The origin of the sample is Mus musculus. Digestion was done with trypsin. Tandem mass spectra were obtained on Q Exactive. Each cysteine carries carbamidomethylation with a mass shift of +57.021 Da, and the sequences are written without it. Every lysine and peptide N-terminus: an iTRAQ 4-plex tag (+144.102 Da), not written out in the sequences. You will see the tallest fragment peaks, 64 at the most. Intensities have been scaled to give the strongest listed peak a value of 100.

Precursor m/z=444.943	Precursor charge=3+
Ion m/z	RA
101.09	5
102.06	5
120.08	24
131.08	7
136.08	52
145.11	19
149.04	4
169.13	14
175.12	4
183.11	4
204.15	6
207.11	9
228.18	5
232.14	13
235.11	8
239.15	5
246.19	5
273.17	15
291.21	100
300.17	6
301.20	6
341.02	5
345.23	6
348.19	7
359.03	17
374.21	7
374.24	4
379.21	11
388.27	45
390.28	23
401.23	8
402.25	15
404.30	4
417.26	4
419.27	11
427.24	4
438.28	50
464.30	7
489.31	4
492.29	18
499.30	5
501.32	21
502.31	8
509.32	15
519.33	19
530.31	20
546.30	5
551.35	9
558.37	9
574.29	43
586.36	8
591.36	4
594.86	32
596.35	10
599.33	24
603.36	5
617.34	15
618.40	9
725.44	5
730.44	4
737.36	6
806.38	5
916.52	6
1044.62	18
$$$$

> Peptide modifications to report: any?
No reportable modification.

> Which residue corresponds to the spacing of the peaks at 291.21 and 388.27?
The two peaks differ by 97.06; this matches proline (P), residue mass 97.05.

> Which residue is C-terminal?
Lysine [K].

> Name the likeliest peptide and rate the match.
SFLVRPTPK (probable, 90%)

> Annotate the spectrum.
y1: 291.21
y2: 388.27
F immonium: 120.08
intact tag: 145.11
b3: 492.29
b1: 232.14
b2: 379.21
y8²⁺: 551.35
y4: 586.36
a3: 464.30
a1: 204.15
y5-NH3: 725.44
b4: 591.36
y3: 489.31
b5²⁺: 374.24
b5-NH3: 730.44

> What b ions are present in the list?
b1, b2, b3, b4 and b5.

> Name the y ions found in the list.
y1, y2, y3, y4 and y8.